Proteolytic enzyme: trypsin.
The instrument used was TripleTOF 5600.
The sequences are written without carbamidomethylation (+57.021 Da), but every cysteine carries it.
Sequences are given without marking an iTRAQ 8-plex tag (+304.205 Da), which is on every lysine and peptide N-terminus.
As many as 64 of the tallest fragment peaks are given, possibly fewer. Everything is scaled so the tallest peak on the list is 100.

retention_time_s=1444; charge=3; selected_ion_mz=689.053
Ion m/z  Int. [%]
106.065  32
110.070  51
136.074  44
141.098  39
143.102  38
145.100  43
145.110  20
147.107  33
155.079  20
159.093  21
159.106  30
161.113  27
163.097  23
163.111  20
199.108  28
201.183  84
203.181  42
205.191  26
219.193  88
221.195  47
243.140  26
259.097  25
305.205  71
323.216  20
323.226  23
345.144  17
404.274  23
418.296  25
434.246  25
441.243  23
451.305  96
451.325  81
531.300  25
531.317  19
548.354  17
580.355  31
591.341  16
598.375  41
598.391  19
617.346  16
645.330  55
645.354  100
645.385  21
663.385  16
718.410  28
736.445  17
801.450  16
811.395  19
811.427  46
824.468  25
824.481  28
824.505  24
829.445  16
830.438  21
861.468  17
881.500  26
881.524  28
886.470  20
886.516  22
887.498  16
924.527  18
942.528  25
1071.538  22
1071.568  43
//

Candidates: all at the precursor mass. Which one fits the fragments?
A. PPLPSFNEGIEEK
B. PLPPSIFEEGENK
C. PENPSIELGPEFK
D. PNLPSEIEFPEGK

Result: C, PENPSIELGPEFK. b and y ions matched: 2 for A, 1 for B, 9 for C and 3 for D.

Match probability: 99%
Peak labels: 451.325 y_1; 531.300 b_2; 598.391 y_2; 617.346 a_3; 645.354 b_3; 801.450 a_5; 811.427 b_5-H2O; 824.481 y_4; 829.445 b_5; 881.500 y_5; 924.527 b_6-H2O; 942.528 b_6; 1071.568 b_7